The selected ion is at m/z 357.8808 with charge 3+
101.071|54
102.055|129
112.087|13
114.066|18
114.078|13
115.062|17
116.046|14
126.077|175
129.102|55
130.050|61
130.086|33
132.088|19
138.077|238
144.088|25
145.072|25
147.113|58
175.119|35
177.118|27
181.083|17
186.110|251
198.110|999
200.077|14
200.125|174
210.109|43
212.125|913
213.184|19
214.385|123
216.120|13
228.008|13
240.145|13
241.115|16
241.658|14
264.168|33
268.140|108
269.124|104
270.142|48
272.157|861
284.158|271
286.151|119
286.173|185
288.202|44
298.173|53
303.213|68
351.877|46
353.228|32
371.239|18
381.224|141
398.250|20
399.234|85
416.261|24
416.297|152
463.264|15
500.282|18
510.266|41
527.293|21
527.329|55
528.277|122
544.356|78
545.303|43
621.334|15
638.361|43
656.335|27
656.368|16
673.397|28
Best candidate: ERIEQLRK (very strong)
Elemental formula: C45H82N16O14; Mass error: +0.9 ppm; Backbone bonds with an ion: 6 of 7; Protein: Chaperonin GroEL 2 (groEL2, P22034); Position in protein: 344-351
Interpreted peaks:
- imm Q, 101.071
- a1, 102.055
- imm R-NH3, 112.087
- y1-H2O, 129.102
- y1-NH3, 130.086
- y1, 147.113
- y4-NH3++, 264.168
- b2-H2O, 268.140
- b2-NH3, 269.124
- b2, 286.151
- y2, 303.213
- prec-H2O+++, 351.877
- a3, 371.239
- b3-H2O, 381.224
- internal QLR, 398.250
- b3, 399.234
- y3, 416.297
- b7++, 463.264
- a4, 500.282
- b4-H2O, 510.266
- internal RIEQ, 527.293
- y4-NH3, 527.329
- b4, 528.277
- y4, 544.356
- b5, 656.335
- y5-NH3, 656.368
- y5, 673.397

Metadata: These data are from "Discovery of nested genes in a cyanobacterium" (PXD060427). The sample was taken from Synechocystis sp. PCC 6803. Experimental condition: strain: PCC 6803 wild type; material: cells; genotype: wild type carrying rhamnose-inducible FLAG-tagged protein plasmid; medium: CD medium, high-density cultivation; time: 24 h after rhamnose induction; extract: anti-FLAG co-immunoprecipitation eluate. The protease here was trypsin. Acquisition instrument: Q Exactive HF. The software merged each recognised isotope cluster into one peak at charge 1.